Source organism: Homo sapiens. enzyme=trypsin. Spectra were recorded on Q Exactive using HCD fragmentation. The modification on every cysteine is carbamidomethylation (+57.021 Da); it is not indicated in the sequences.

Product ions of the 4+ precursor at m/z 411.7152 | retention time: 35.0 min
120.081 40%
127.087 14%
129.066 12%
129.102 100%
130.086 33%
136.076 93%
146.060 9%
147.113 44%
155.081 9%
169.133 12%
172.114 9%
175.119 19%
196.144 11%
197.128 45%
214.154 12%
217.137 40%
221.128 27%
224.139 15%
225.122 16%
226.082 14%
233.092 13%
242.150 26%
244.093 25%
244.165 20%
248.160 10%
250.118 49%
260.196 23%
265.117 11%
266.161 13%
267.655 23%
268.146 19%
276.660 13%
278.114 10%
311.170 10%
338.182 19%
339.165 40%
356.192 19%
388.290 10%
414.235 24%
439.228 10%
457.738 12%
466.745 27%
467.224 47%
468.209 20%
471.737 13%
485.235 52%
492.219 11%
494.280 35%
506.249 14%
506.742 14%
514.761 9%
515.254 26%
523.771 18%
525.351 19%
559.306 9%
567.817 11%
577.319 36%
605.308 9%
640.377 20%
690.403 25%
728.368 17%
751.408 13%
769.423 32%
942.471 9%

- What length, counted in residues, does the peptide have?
  Its length is 13 residues.

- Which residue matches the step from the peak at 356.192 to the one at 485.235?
  The separation is 129.043, consistent with glutamate (E) at residue mass 129.043.

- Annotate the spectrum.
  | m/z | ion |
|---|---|
| 129.10 | y1-18 |
| 130.09 | y1-17 |
| 136.08 | Y immonium |
| 147.11 | y1 |
| 214.15 | a2 |
| 224.14 | b2-18 |
| 225.12 | b2-17 |
| 226.08 | internal NE-18 |
| 242.15 | b2 |
| 244.09 | internal NE |
| 250.12 | internal NY-28 |
| 260.20 | y2 |
| 266.16 | internal HK |
| 278.11 | internal NY |
| 338.18 | b3-18 |
| 339.17 | b3-17 |
| 356.19 | b3 |
| 388.29 | y3 |
| 457.74 | y7-18^2 |
| 466.75 | y7^2 |
| 467.22 | b4-18 |
| 468.21 | b4-17 |
| 485.24 | b4 |
| 514.76 | y8-18^2 |
| 515.25 | y8-17^2 |
| 523.77 | y8^2 |
| 525.35 | y4 |
| 640.38 | y5 |
| 751.41 | y6-18 |
| 769.42 | y6 |

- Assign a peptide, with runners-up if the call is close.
  QLNEINYEDHKLK (prob. 99%)

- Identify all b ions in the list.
  b2, b3 and b4.